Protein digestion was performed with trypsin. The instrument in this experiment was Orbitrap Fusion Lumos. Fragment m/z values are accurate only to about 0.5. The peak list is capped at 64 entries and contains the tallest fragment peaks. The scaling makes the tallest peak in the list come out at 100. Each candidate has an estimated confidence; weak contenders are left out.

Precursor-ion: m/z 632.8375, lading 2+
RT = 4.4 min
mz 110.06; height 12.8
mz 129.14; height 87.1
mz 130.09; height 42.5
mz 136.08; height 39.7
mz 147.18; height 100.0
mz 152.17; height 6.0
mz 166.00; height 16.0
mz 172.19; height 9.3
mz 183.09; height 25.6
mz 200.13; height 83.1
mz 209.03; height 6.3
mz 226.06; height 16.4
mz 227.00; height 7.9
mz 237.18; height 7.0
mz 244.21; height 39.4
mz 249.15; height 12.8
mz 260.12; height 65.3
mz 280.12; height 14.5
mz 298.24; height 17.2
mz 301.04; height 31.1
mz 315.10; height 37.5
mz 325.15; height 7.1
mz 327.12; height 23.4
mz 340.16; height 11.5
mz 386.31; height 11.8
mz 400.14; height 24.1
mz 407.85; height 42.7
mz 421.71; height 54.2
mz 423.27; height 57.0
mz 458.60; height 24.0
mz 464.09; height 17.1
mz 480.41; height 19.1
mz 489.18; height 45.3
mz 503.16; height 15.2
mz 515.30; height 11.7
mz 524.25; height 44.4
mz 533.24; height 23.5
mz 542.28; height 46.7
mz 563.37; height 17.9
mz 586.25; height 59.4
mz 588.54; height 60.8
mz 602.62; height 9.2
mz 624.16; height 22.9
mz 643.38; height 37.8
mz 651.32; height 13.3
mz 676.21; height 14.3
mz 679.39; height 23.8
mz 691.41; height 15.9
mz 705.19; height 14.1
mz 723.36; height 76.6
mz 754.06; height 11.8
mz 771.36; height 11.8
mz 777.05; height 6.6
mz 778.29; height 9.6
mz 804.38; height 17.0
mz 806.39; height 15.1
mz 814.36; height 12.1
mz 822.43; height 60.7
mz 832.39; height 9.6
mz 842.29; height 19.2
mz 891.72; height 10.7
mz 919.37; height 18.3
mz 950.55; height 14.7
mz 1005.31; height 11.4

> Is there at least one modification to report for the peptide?
No modification to report.

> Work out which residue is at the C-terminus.
Lysine, i.e. K.

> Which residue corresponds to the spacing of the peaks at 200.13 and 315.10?
The distance between the peaks is 114.97, which fits the residue mass of aspartate (D), 115.03.

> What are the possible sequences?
{"AQDKVHYYIK": "secure"}

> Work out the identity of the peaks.
  147.18 y1
  260.12 y2
  423.27 y3
  586.25 y4
  723.36 y5
  822.43 y6
  950.55 y7
  533.24 y8++
  200.13 b2
  315.10 b3
  542.28 b5
  679.39 b6
  340.16 b6++
  842.29 b7
  421.71 b7++
  129.14 y1-H2O
  183.09 b2-NH3
  172.19 a2
  651.32 a6
  814.36 a7
  524.25 b5-H2O or y8-H2O++
  110.06 immonium H
  136.08 immonium Y

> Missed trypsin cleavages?
missed=1; after K4.